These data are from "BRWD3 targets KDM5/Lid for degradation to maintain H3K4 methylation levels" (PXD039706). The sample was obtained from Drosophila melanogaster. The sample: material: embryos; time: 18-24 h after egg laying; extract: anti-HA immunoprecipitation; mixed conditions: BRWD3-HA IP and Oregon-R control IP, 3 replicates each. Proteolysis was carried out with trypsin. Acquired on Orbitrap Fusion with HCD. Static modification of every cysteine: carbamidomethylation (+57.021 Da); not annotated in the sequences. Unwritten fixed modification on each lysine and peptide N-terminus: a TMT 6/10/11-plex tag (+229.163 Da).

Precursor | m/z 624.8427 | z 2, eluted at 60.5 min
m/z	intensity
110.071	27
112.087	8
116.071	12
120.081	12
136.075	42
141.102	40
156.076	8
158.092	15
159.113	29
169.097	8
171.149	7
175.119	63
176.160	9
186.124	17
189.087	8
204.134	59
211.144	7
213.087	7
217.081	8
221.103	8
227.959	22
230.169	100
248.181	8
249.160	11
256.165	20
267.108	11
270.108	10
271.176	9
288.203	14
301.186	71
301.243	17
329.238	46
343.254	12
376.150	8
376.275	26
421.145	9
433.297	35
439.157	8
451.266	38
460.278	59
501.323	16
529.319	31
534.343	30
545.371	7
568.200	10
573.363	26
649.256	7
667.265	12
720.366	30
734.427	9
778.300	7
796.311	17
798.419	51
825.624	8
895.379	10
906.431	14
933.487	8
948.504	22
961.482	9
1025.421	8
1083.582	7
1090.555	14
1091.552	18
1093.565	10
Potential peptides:
  LGEPGDYLR, probability 99%
Error: -0.4 ppm
Share of listed intensity explained: 36%
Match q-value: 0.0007
Protein match: Histone PARylation factor 1-like (CG1218, Q9VNI3)
Location: 195-203
Precursor neutral mass: 1247.671 Da
Order taken from the database: G2-E3, P4-D6
Peak annotations: 230.169: tag ion, 175.119: y1, 798.419: b6, 136.075: immonium Y, 451.266: y3, 529.319: b3, 720.366: y6, 501.323: a3, 158.092: y1-NH3, 906.431: y8, 288.203: y2, 343.254: b1, 270.108: int(PGD), 271.176: y2-NH3, 961.482: b7, 933.487: a7, 112.087: immonium R-NH3